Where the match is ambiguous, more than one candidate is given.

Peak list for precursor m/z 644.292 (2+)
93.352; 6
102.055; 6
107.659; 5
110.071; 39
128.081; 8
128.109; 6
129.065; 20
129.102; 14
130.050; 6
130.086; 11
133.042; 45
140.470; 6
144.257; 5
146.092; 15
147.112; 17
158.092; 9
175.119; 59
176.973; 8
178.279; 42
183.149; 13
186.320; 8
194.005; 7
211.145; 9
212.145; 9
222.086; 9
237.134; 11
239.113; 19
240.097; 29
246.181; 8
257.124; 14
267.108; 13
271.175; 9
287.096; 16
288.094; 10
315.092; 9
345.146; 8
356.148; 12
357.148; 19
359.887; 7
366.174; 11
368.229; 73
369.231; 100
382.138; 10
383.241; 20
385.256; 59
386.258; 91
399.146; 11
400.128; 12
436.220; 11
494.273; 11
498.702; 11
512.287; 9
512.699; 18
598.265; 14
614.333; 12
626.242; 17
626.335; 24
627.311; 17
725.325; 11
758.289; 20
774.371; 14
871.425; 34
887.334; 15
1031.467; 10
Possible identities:
1. QQC(cam)PFDEHVK - 99%
Formula: C55H82N16O18S
Backbone bonds with an ion: 8 of 9
Protein match: Albumin (ALB, P02769)
Residues: 56-65
Protein's organism: Bos taurus
Termini: one end was not made by the enzyme
Ion assignments:
102.055 → imm. E
110.071 → imm. H
129.102 → y1-H2O
130.086 → y1-NH3
133.042 → imm. C(cam)
147.112 → y1
239.113 → b2-H2O
240.097 → b2-NH3
246.181 → y2
257.124 → b2
382.138 → int DEH
383.241 → y3
399.146 → b3-H2O
400.128 → b3-NH3
436.220 → y7 2+
494.273 → y4-H2O
512.287 → y4
512.699 → b8-H2O 2+
627.311 → y5
725.325 → int PFDEHV
758.289 → b6-H2O
774.371 → y6
871.425 → y7
887.334 → b7-H2O
1031.467 → y8

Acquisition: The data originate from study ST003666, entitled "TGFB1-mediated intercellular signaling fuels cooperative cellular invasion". Species of origin: Homo sapiens. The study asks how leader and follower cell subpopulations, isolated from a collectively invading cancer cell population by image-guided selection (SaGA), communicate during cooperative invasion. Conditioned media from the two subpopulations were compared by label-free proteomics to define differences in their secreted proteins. Experimental condition: material: conditioned medium; strain: leader subpopulation. enzyme=trypsin. Mass spectrometer Thermo Orbitrap Fusion Lumos Tribrid, fragmentation HCD.